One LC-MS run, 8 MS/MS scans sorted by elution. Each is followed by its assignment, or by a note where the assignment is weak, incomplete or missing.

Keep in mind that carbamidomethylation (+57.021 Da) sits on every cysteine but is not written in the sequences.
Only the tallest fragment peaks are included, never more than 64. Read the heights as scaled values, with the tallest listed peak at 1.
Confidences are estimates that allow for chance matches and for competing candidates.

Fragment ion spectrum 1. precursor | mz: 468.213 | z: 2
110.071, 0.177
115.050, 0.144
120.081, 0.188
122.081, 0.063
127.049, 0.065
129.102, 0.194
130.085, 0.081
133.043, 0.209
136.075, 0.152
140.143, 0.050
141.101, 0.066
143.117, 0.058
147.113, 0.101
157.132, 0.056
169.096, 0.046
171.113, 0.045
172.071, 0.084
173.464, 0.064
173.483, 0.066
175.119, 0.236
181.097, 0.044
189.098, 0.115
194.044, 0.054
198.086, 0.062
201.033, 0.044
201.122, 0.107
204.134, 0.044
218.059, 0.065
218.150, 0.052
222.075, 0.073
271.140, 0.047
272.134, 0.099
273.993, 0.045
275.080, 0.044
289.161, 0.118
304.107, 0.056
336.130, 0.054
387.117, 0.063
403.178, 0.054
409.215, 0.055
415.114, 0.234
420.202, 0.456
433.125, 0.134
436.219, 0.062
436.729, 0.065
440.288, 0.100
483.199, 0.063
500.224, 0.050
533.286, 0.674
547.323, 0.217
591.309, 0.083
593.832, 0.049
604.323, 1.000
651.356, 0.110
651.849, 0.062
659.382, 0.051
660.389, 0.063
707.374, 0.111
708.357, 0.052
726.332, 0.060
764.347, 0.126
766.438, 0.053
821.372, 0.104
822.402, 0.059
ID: GGGCALMNR
Chance of being right: 99%
Mods: only the fixed ones; Formula: C35H62N14O12S2; Source protein: tRNA-dihydrouridine(47) synthase [NAD(P)(+)]-like (Dus3l, Q91XI1); Residues: 392-400; Stretches of unproven order: none
Fragment assignments:
175.119	y1
289.161	y2
420.202	y3
533.286	y4
604.323	y5
764.347	y6
821.372	y7
115.050	b2
172.071	b3
272.134	y2-NH3
403.178	y3-NH3
218.059	int. GC
275.080	int. GGC
133.043	imm C(cam)

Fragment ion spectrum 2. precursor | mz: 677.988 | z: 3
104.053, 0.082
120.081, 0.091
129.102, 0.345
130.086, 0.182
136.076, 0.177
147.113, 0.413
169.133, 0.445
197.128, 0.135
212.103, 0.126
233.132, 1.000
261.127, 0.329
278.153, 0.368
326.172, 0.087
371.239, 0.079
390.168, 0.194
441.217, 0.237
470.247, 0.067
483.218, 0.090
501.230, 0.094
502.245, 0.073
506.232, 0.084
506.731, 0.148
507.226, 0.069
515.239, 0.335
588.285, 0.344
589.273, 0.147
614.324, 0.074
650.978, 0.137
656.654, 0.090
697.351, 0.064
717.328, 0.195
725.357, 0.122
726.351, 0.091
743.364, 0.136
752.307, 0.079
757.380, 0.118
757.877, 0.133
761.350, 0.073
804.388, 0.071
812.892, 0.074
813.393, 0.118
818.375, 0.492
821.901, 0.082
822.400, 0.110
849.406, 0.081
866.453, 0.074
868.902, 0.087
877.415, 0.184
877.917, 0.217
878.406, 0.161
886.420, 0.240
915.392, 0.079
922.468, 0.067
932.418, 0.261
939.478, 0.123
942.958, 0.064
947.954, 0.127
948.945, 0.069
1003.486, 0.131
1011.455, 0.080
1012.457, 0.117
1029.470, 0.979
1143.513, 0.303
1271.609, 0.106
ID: M(+15.99)LEEK(+114.04)KNPNTEFYMK
Chance of being right: 98%
Mods: oxidation on M1 and a diglycine remnant of ubiquitin on K5; Formula: C88H138N22O29S2; Stretches of unproven order: none
Fragment assignments:
147.113	y1
278.153	y2
441.217	y3
588.285	y4
717.328	y5
818.375	y6
932.418	y7
1029.470	y8
515.239	y8^2+
1143.513	y9
1271.609	y10
757.380	y11^2+
821.901	y12^2+
886.420	y13^2+
942.958	y14^2+
261.127	b2
390.168	b3
761.350	b5
1003.486	b7
502.245	b7^2+
129.102	y1-H2O
130.086	y1-NH3
915.392	y7-NH3
1011.455	y8-H2O
506.232	y8-H2O^2+
506.731	y8-NH3^2+
812.892	y12-H2O^2+
877.415	y13-H2O^2+
197.128	b2-CH4SO
326.172	b3-CH4SO
697.351	b5-CH4SO
868.902	b13-H2O^2+
233.132	a2
656.654	prec-CH4SO^3+
212.103	int. NP
371.239	int. K(+114.04)K
483.218	int. EEK(+114.04)-H2O
501.230	int. EEK(+114.04)
614.324	int. EK(+114.04)KN
104.053	imm M
120.081	imm F
136.076	imm Y
757.877	y11^2+ isotope
813.393	y12-H2O^2+ isotope
822.400	y12^2+ isotope
877.917	y13-H2O^2+ isotope

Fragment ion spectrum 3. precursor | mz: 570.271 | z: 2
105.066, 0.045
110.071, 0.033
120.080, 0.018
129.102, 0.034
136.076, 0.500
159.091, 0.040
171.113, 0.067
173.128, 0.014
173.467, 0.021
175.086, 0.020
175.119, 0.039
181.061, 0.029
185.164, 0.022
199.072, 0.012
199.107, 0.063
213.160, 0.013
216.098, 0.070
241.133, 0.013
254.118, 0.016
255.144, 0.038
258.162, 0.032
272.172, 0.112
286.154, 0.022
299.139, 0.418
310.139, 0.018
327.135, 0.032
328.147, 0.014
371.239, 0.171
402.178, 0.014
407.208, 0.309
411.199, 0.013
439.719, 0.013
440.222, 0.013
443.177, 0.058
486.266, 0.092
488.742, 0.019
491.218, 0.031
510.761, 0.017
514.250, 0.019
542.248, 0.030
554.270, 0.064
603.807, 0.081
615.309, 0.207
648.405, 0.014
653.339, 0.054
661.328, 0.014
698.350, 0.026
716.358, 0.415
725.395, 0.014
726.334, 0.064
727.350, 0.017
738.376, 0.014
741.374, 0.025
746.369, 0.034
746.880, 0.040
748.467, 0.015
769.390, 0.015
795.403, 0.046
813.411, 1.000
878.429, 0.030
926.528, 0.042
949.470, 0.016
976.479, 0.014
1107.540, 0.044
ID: YYPTEDVPR
Chance of being right: 99%
Mods: none; Formula: C52H74N12O17; Source protein: Large ribosomal subunit protein eL6 (Rpl6, P47911); Residues: 123-131; Stretches of unproven order: none
Fragment assignments:
175.119	y1
272.172	y2
371.239	y3
486.266	y4
615.309	y5
716.358	y6
813.411	y7
407.208	y7^2+
976.479	y8
488.742	y8^2+
327.135	b2
255.144	y2-NH3
698.350	y6-H2O
795.403	y7-H2O
299.139	a2
171.113	int. PT-CO
199.107	int. PT
443.177	int. PTED
542.248	int. PTEDV
136.076	imm Y

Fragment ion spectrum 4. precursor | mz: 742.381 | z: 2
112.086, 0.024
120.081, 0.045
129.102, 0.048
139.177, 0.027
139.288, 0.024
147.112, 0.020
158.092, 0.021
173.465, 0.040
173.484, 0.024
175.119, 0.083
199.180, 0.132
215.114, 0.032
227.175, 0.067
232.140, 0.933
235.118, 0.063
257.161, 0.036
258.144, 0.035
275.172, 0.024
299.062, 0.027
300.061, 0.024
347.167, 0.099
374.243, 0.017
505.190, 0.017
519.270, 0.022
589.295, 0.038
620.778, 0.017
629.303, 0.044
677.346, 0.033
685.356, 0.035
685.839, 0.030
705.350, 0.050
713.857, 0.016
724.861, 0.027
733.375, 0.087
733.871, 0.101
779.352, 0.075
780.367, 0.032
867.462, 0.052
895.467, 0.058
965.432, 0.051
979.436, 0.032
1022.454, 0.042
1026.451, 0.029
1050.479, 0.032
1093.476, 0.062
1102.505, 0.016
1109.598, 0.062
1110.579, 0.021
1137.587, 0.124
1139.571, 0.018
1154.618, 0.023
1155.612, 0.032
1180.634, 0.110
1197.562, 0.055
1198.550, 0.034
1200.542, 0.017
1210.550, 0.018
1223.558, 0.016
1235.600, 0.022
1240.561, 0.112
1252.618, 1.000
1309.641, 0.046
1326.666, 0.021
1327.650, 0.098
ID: K(+114.04)GTISFFEIDGR
Chance of being right: 65%
Fragment assignments:
175.119	y1
232.140	y2
347.167	y3
589.295	y5
895.467	b7
1137.587	b9
1252.618	b10
1309.641	b11
158.092	y1-NH3
215.114	y2-NH3
1235.600	b10-NH3
1109.598	a9
733.375	prec-H2O^2+
733.871	prec-NH3^2+
112.086	imm R-NH3
120.081	imm F

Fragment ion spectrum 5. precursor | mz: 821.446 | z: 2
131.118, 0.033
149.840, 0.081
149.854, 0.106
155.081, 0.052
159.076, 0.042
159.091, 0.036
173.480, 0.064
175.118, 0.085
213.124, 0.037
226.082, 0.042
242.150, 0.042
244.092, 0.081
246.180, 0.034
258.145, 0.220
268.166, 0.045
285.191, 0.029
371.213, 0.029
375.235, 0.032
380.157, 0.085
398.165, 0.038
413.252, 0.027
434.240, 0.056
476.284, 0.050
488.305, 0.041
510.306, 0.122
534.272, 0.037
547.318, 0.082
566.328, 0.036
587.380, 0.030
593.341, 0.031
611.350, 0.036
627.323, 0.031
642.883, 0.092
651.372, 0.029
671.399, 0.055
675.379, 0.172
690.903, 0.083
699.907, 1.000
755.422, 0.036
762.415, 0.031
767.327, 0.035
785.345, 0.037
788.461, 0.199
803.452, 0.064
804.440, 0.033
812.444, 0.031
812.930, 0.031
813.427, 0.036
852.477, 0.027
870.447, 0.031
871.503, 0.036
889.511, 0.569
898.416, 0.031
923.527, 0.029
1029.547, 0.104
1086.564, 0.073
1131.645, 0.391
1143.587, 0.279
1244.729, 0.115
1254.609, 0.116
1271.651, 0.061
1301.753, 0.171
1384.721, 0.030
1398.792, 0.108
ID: ENPGLK(+114.04)TIQATLSR
Chance of being right: 99%
Mods: a diglycine remnant of ubiquitin on K6; Formula: C69H120N22O24; Source protein: Peroxisomal sarcosine oxidase (Pipox, Q9D826); Residues: 99-112; Stretches of unproven order: E1-N2, L12-S13
Fragment assignments:
175.118	y1
375.235	y3
476.284	y4
547.318	y5
675.379	y6
788.461	y7
889.511	y8
1131.645	y9
566.328	y9^2+
1244.729	y10
1301.753	y11
651.372	y11^2+
1398.792	y12
699.907	y12^2+
244.092	b2
398.165	b4
871.503	y8-H2O
690.903	y12-H2O^2+
226.082	b2-H2O
380.157	b4-H2O
812.444	prec-H2O^2+
812.930	prec-NH3^2+
155.081	int. PG
242.150	int. IQ
268.166	int. PGL
413.252	int. GLK(+114.04)
510.306	int. PGLK(+114.04)
611.350	int. PGLK(+114.04)T
813.427	prec-NH3^2+ isotope

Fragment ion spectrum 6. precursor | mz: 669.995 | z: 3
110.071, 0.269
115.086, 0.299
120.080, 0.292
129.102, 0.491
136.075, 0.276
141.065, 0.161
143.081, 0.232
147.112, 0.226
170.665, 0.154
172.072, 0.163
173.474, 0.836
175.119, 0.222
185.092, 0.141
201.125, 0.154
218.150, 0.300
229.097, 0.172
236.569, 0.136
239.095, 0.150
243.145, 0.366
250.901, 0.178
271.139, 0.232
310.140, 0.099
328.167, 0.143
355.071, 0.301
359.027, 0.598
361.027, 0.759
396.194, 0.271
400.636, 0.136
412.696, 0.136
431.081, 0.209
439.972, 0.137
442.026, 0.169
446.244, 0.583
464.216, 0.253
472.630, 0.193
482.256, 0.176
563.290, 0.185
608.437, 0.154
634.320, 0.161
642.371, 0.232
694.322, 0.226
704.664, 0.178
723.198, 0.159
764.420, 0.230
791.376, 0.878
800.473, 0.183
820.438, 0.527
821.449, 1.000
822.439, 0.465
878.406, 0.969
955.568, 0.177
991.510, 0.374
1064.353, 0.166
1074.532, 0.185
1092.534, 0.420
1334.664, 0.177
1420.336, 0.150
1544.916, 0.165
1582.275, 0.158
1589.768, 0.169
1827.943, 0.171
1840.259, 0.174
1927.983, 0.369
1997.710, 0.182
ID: AASDELSK(+114.04)TISPMVMDAK
Chance of being right: 99%
Mods: a diglycine remnant of ubiquitin on K8; Formula: C83H142N22O31S2; Source protein: Vinculin (Vcl, Q64727); Residues: 785-802; Stretches of unproven order: S3-S7, M15-D16
Fragment assignments:
147.112	y1
218.150	y2
464.216	y4
563.290	y5
694.322	y6
791.376	y7
396.194	y7^2+
878.406	y8
991.510	y9
1092.534	y10
1334.664	y11
143.081	b2
129.102	y1-H2O
201.125	y2-NH3
1074.532	y10-H2O
115.086	a2
328.167	int. PMV

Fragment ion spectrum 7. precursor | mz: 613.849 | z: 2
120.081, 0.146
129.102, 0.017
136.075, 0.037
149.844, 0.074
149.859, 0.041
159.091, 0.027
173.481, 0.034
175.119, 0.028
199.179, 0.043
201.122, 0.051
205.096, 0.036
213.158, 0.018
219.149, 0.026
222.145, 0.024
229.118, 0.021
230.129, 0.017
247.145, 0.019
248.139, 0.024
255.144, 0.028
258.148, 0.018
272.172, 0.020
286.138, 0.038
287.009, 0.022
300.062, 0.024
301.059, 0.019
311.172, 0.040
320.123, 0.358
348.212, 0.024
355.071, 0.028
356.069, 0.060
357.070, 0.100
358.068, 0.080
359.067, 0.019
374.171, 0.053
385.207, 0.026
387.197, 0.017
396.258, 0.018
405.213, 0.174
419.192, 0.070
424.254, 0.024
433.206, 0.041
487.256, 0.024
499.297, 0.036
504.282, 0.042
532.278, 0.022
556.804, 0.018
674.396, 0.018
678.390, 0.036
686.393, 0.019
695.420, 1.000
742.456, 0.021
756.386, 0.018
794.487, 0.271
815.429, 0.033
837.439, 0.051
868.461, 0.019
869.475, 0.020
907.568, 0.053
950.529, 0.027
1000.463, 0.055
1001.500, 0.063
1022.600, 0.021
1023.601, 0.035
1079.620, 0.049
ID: FGDIVPVNLPR
Chance of being right: 99%
Mods: none; Formula: C57H91N15O15; Source protein: Cytochrome P450 2D9 (Cyp2d9, P11714); Residues: 369-379; Stretches of unproven order: P6-V7, N8-L9
Fragment assignments:
175.119	y1
272.172	y2
499.297	y4
695.420	y6
348.212	y6^2+
794.487	y7
907.568	y8
1022.600	y9
1079.620	y10
205.096	b2
320.123	b3
433.206	b4
532.278	b5
255.144	y2-NH3
678.390	y6-NH3
405.213	a4
504.282	a5
201.122	int. DI-CO
213.158	int. IV
229.118	int. DI
286.138	int. GDI
311.172	int. PVN
385.207	int. GDIV
424.254	int. PVNL
120.081	imm F

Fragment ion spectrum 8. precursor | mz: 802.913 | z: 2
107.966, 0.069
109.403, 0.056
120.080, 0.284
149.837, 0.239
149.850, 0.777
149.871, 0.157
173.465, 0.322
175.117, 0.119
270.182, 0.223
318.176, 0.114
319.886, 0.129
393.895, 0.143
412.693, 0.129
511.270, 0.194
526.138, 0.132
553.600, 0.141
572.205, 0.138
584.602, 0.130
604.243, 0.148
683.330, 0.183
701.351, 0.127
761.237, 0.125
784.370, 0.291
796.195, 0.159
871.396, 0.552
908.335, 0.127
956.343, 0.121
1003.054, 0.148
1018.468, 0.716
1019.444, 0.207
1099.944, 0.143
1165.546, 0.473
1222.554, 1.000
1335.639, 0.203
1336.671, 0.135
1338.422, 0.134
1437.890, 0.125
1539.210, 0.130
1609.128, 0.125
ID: LGVLGFFSTGDQHAR
Chance of being right: 99%
Mods: none; Formula: C72H109N21O21; Stretches of unproven order: L1-V3, G10-D11, Q12-A14
Fragment assignments:
175.117	y1
511.270	y4
683.330	y6
784.370	y7
871.396	y8
1018.468	y9
1165.546	y10
1222.554	y11
1335.639	y12
270.182	b3
120.080	imm F

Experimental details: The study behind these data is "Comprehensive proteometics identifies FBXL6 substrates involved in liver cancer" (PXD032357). Source organism: Mus musculus. Recorded for this sample: material: liver tissue; health: tumour-adjacent tissue. Digest: trypsin. Which instrument and fragmentation? Orbitrap Fusion and HCD.